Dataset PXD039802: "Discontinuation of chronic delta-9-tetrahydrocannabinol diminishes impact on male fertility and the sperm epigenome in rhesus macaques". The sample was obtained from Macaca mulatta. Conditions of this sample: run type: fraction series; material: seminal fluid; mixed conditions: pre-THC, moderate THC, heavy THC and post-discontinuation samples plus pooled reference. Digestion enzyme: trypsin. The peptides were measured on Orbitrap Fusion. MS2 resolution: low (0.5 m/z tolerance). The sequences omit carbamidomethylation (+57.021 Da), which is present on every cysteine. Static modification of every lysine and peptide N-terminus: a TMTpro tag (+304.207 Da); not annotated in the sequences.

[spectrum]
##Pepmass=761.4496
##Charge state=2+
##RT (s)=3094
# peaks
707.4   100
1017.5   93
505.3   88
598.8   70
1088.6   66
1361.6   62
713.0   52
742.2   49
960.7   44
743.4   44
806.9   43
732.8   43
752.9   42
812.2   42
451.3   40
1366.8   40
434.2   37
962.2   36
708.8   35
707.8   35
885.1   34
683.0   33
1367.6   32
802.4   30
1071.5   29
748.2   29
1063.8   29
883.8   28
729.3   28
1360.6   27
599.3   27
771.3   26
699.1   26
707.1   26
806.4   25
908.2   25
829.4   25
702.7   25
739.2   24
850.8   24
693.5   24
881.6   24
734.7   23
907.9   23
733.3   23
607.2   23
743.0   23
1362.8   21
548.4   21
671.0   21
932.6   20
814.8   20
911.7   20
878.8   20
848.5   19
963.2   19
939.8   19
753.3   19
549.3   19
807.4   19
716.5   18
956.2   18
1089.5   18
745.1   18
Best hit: EAPNLQNK, probability 0.98
Mods: only the fixed ones; Formula: C54[13C]14H114N14[15N]4O20; Calculated mass: 1520.8808 Da; Precursor mass error: +2.5 ppm; Bond coverage: 5 of 7; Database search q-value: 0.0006; Protein's organism: Macaca mulatta; Order taken from the database: P3-N4, Q6-N7
Fragment assignments:
434.2,b1+
451.3,y1+
505.3,b2+
693.5,y3+
716.5,b4+
806.4,y4+
829.4,b5+
1017.5,y6+
1071.5,b7+
1088.6,y7+
1089.5,y7+ 13C